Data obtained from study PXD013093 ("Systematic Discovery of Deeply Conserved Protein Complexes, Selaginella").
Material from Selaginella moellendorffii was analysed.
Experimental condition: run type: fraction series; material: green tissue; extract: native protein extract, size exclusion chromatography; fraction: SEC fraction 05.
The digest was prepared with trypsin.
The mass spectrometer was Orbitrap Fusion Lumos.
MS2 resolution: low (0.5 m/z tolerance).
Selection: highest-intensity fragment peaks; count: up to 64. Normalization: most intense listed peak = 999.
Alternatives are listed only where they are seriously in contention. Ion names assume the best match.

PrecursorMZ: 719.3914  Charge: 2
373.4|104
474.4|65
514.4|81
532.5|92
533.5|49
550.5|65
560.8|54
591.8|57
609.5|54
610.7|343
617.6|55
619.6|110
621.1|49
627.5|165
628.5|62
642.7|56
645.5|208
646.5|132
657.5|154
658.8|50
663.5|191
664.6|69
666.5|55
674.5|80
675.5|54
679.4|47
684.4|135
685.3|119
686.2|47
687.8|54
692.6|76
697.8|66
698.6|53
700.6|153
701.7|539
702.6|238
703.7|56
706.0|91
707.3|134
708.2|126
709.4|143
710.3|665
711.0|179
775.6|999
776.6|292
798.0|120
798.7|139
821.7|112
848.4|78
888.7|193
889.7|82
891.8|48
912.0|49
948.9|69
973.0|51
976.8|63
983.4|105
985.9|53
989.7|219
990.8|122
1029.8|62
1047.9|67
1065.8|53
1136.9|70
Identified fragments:
m/z 373.4: y3
m/z 474.4: y4
m/z 775.6: y7
m/z 888.7: y8
m/z 989.7: y9
m/z 1136.9: y10
m/z 619.6: y11^2+
m/z 550.5: b5
m/z 663.5: b6
m/z 1065.8: b10
m/z 700.6: y6-H2O
m/z 610.7: y11-H2O^2+
m/z 532.5: b5-H2O
m/z 645.5: b6-H2O
m/z 692.6: a7
m/z 710.3: parent-H2O^2+
m/z 664.6: b6 isotope
m/z 776.6: y7 isotope
m/z 889.7: y8 isotope
m/z 990.8: y9 isotope
Rank 1: ISTFTIGPFTPTR 99%
Molecular formula: C67H104N16O19 | Theoretical neutral mass: 1436.7664 Da | Bonds covered: 7 of 12 | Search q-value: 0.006 | Measured neutral mass: 1436.768 Da | Residues whose order the peaks leave open: I1-S2, G7-F9, P11-R13